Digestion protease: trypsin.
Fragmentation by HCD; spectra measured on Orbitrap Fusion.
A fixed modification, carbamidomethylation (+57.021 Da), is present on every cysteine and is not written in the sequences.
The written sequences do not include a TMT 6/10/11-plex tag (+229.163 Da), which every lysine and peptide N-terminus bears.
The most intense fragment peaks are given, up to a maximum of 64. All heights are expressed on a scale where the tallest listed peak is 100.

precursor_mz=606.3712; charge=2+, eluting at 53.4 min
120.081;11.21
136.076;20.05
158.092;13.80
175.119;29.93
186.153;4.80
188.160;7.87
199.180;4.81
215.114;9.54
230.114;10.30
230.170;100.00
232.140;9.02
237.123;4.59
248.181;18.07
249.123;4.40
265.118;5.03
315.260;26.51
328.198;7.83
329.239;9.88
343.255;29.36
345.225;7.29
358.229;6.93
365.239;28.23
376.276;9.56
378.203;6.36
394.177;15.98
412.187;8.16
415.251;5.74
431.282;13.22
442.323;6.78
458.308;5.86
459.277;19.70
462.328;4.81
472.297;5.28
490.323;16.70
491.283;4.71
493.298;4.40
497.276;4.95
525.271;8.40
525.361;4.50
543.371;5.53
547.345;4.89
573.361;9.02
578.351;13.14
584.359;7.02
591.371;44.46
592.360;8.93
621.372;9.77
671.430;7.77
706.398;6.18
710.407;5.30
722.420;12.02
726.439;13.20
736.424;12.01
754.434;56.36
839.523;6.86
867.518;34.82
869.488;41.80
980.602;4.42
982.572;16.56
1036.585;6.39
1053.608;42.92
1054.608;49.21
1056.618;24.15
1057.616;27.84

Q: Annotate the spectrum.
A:
m/z 120.08: F immonium
m/z 136.08: Y immonium
m/z 158.09: y1-NH3
m/z 175.12: y1
m/z 215.11: y2-NH3
m/z 230.17: cleaved tag
m/z 232.14: y2
m/z 237.12: TY-CO internal
m/z 249.12: FT internal
m/z 265.12: TY internal
m/z 315.26: a1
m/z 328.20: y3-NH3
m/z 343.26: b1
m/z 345.23: y3
m/z 378.20: TYL internal
m/z 394.18: FTY-H2O internal
m/z 412.19: FTY internal
m/z 458.31: y4
m/z 462.33: a2
m/z 490.32: b2
m/z 491.28: TYLI internal
m/z 525.27: FTYL internal
m/z 573.36: b3-H2O
m/z 591.37: b3
m/z 621.37: y5
m/z 722.42: y6
m/z 726.44: a4
m/z 736.42: b4-H2O
m/z 754.43: b4
m/z 839.52: a5
m/z 867.52: b5
m/z 869.49: y7
m/z 980.60: b6

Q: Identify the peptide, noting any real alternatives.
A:
1. IFTYLIGR 0.99

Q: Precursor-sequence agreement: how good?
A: The theoretical m/z is 606.3711, which gives an error of +0.1 ppm.

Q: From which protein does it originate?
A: Voltage-dependent calcium channel subunit alpha-2/delta-3 (Cacna2d3, Q8CFG5), residues 392 to 399.

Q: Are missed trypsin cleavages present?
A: Zero missed sites.